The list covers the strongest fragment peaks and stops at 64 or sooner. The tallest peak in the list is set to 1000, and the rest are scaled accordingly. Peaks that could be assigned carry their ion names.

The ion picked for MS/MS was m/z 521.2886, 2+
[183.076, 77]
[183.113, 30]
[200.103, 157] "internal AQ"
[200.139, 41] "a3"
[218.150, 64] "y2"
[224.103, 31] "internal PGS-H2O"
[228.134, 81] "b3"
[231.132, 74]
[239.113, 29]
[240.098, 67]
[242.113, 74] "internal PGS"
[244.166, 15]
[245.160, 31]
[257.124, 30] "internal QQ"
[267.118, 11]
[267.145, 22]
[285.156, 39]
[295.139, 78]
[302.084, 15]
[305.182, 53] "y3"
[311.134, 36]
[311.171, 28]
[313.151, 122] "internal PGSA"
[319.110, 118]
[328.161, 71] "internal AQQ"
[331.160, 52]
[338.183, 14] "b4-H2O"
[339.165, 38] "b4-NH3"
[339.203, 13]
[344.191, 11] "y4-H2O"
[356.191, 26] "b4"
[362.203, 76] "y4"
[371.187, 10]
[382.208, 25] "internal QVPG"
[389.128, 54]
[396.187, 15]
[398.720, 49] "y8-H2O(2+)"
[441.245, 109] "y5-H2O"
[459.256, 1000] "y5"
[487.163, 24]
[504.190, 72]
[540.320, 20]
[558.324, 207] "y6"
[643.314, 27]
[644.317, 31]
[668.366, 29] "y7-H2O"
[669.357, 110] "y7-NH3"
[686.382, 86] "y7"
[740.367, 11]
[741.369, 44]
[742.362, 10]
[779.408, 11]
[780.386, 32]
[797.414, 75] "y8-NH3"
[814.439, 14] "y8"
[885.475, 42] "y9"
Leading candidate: GVAQQVPGSAK
ID confidence: very strong
Other contenders: none found
PTMs: none
Elemental formula: C44H76N14O15
Mass error: +1.1 ppm
Intensity explained: 71%
Protein: Centrosomal protein of 97 kDa (LMXM_29_3640, E9B1D8)
Position in protein: 367-377
Measured neutral mass: 1040.563 Da

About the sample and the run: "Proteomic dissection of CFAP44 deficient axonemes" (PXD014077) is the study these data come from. This one is from Leishmania mexicana MHOM/GT/2001/U1103. Sample conditions: strain: MHOM/GT/2001/U1103 Cas9 T7; material: flagellar skeletons (axonemes) of promastigotes; genotype: parental (Cas9 T7); extract: detergent- and salt-insoluble flagellar skeleton fraction. The peptides result from digestion with trypsin. Mass spectrometer Q Exactive, fragmentation HCD.